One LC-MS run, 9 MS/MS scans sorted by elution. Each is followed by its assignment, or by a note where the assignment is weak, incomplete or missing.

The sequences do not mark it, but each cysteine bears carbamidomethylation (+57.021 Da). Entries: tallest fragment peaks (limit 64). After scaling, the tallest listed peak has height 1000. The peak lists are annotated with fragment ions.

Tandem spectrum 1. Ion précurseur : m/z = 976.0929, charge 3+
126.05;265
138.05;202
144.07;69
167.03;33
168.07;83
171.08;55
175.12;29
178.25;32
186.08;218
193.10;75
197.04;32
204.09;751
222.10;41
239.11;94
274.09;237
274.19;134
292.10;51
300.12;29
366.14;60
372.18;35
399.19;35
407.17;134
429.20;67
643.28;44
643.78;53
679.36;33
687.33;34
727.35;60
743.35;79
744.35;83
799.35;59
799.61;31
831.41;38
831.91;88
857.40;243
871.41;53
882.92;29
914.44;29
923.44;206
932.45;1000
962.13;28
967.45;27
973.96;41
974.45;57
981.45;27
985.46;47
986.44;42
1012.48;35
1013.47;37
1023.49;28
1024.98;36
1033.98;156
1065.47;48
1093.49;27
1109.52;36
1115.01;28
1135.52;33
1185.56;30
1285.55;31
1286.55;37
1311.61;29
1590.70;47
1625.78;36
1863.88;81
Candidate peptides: no confident match

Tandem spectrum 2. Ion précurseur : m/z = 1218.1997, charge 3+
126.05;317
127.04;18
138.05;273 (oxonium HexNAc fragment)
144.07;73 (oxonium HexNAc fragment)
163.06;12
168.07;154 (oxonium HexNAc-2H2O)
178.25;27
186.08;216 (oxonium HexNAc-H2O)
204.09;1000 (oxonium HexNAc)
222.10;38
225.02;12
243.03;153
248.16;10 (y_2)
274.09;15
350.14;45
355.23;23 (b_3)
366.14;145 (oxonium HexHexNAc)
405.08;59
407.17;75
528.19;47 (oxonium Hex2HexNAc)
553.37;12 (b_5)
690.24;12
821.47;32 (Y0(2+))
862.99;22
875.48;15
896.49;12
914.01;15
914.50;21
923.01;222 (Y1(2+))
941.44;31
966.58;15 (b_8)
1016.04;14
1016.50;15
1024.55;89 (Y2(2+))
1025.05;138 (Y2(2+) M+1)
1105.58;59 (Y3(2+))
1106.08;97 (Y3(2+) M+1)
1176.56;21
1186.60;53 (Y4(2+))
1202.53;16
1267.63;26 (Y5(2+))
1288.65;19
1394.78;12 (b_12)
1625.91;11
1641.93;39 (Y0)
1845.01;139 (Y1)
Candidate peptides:
1. LLQVVYLHSNNITK plus an N-glycan near 2011 Da; its composition is open, highly likely, 90%

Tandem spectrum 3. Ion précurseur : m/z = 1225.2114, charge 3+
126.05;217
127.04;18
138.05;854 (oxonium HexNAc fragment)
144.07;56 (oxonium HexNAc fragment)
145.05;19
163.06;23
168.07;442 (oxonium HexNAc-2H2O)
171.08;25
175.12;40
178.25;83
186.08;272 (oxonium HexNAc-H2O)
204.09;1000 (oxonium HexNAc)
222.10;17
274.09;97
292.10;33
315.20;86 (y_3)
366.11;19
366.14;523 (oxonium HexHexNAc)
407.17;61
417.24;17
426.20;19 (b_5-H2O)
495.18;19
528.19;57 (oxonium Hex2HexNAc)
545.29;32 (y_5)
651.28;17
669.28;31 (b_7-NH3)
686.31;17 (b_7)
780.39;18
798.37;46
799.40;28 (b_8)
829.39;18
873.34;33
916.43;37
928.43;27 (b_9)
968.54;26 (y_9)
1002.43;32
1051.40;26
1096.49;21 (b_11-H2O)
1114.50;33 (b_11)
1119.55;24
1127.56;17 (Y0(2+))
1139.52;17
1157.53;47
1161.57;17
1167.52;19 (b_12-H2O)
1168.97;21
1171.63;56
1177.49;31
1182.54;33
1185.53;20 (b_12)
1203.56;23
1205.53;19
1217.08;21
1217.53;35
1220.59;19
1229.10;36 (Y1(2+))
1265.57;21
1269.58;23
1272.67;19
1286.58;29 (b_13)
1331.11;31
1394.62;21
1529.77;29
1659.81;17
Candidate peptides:
1. ADGTVNQIEGEATPVNLTEPAK with an N-glycan of about 1419 Da, composition not settled, highly likely, 90%

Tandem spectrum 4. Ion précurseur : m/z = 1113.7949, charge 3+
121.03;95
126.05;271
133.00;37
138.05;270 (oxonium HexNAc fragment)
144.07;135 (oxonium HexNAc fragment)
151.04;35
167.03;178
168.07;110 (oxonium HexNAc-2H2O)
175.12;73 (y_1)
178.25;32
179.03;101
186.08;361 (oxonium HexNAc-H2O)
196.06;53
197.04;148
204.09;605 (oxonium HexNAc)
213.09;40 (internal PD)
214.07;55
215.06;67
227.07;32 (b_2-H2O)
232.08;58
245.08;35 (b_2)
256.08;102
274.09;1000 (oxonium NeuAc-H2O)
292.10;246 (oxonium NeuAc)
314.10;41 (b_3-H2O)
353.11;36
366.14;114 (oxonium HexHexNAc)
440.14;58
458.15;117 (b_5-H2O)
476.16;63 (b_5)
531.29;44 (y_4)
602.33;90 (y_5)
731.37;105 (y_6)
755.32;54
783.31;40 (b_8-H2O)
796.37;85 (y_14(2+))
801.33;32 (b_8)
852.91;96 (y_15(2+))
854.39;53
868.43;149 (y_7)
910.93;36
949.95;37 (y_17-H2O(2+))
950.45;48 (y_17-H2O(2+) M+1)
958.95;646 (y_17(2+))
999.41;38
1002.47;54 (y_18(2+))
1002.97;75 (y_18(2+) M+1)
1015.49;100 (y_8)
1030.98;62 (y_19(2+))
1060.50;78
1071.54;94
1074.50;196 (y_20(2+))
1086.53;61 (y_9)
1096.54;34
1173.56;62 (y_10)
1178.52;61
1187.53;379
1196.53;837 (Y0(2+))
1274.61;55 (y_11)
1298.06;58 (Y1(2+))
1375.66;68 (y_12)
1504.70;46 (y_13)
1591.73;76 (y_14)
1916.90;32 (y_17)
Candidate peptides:
1. EDSGSPDLSETTSAFHEANLER with O-linked sugar of composition HexNAc1Hex1NeuAc2 (+947.323 Da) (unlocalised), highly likely, 90%

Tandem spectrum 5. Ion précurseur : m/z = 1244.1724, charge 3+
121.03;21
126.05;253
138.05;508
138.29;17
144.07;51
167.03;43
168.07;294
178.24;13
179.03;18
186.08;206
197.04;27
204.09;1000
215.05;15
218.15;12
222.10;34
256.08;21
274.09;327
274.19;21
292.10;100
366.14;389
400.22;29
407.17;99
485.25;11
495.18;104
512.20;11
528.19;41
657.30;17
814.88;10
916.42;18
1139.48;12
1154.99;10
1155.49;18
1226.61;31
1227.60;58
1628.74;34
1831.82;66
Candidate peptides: no confident match

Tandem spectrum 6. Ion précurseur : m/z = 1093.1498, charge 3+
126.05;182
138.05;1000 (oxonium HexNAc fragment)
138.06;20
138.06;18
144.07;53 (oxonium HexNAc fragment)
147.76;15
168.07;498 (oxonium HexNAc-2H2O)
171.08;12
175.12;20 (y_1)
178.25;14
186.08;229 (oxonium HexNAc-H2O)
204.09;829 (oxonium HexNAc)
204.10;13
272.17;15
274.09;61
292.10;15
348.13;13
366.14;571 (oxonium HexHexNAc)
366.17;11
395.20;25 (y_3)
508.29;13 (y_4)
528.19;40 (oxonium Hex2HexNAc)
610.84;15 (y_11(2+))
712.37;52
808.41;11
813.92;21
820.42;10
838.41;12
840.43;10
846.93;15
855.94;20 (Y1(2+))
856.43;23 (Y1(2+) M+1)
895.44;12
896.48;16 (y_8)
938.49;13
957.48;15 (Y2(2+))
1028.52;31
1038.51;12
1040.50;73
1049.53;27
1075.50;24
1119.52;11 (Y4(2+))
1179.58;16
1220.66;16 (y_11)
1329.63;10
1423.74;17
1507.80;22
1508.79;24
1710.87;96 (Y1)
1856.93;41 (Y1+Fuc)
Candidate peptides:
1. WTPLNSSTIIGYR plus an N-glycan near 1769 Da; its composition is open, taking the precursor as the M+1 isotope peak, highly likely, 90%

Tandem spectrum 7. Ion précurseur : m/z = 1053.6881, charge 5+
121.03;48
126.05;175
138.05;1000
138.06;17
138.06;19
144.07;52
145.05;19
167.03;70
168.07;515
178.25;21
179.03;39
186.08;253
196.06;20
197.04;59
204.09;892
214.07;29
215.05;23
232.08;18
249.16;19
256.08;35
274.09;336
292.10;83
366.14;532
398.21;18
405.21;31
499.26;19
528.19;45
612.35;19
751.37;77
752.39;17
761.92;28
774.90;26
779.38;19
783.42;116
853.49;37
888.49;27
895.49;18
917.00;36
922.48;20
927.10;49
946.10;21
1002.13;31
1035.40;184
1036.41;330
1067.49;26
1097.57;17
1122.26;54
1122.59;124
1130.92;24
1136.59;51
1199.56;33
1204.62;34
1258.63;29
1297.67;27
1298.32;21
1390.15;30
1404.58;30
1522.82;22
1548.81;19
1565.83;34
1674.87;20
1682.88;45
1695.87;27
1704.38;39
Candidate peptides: unassigned

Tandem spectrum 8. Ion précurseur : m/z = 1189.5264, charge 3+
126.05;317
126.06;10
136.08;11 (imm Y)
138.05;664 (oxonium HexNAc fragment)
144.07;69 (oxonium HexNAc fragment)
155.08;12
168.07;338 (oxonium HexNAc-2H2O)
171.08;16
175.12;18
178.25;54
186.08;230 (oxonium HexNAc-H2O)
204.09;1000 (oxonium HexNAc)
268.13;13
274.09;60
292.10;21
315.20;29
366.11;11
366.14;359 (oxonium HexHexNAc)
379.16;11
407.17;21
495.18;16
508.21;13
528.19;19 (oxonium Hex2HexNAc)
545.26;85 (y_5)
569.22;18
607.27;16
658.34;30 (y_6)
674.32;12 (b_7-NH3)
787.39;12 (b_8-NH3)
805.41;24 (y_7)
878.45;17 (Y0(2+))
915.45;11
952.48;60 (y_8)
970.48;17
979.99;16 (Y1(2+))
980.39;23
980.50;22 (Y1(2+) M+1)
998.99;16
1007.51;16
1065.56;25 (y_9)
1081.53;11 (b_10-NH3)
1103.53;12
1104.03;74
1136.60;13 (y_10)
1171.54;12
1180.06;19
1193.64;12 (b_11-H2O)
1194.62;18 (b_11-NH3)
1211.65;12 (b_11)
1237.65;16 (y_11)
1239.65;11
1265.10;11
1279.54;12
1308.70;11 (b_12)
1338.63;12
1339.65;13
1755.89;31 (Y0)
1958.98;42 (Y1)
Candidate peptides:
1. YLGNATAIFFLPDEGK plus an N-glycan near 1810 Da; its composition is open, taking the precursor as the M+1 isotope peak, highly likely, 90%

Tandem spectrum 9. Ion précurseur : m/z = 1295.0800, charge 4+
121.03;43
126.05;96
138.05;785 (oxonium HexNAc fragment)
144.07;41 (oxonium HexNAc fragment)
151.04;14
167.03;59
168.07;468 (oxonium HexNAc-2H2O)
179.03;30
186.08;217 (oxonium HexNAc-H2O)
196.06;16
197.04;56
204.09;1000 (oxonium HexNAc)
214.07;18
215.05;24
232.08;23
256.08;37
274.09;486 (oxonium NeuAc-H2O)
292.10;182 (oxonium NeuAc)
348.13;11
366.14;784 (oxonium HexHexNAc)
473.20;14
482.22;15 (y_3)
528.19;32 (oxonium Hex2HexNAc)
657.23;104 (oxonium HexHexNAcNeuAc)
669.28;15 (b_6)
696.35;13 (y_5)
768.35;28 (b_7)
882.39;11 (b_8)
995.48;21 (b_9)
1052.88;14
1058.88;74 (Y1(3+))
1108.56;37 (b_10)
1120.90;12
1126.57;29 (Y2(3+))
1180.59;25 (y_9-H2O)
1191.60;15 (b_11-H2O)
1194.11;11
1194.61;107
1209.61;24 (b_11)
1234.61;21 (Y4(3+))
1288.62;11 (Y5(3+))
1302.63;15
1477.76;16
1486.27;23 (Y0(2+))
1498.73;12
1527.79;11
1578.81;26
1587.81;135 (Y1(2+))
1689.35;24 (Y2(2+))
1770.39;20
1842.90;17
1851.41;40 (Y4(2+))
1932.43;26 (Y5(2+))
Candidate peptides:
1. ESVTDHVNLITPLEKPLQN(HexNAc4Hex5NeuAc2)FTLCFR selected as M+1, highly likely, 90%
PTMs: an N-glycan of composition HexNAc4Hex5NeuAc2 on N19; Bond coverage: 8 of 24; Source protein: Serum amyloid P-component (APCS, P02743)

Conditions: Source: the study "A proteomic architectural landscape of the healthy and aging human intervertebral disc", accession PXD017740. The sample was taken from Homo sapiens. The sample: material: intervertebral disc; extract: 4M guanidine hydrochloride extract, tryptic peptides; fraction: high pH reversed-phase fraction 2. The protease here was trypsin. The mass spectrometer used was Orbitrap Fusion Lumos, with HCD as the fragmentation method.